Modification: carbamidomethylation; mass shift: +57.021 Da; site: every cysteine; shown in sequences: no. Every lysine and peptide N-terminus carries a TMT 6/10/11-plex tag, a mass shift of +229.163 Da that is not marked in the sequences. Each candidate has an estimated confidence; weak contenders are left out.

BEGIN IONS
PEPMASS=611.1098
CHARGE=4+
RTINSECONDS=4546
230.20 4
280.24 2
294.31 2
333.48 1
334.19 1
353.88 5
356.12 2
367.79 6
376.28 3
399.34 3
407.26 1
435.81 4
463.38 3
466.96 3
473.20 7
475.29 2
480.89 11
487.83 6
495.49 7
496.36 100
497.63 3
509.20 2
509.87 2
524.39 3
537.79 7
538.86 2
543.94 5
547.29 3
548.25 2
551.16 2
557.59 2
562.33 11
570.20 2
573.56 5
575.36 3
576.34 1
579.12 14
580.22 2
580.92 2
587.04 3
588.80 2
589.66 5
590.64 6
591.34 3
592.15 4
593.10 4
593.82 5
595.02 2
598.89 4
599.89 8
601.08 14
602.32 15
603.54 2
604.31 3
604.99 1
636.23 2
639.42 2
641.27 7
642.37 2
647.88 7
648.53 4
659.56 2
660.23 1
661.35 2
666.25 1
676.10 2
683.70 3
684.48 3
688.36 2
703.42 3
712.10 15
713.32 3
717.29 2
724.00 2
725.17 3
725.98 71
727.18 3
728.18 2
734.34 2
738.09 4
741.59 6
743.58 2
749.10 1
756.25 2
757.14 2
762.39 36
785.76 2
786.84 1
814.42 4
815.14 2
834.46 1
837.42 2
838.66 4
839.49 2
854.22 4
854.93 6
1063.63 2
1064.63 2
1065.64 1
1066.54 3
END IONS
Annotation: 376.28 y1, 473.20 y2, 480.89 b4^2+, 496.36 y7^2+, 562.33 b5^2+, 601.08 b11^3+ or y9-NH3^2+, 641.27 y4, 642.37 y4 M+1, 725.98 b8^2+
Sequence: KFPEYTPEPPRPAPK
Posterior probability: 0.99
Close rivals: nothing close
Modifications: only the fixed ones
Elemental formula: C107[13C]12H184N23[15N]3O28
Precursor error: +0.6 ppm
Intensity explained: 40%
Bond coverage: 6 of 14
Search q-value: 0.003
Cleavage: one end was not made by the enzyme
Order not shown by the fragments: K1-E4, T6-E8, P9-R11, P12-A13

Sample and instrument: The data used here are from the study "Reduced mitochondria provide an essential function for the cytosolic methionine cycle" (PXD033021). Species sampled: Paratrimastix pyriformis. Experimental condition: material: cells; tmt channels: differential centrifugation subcellular fractions (LOPIT). The proteins had been digested by trypsin. Instrument = Orbitrap Fusion; fragmentation = CID. Fragments were measured at unit resolution, so match them within 0.5 m/z.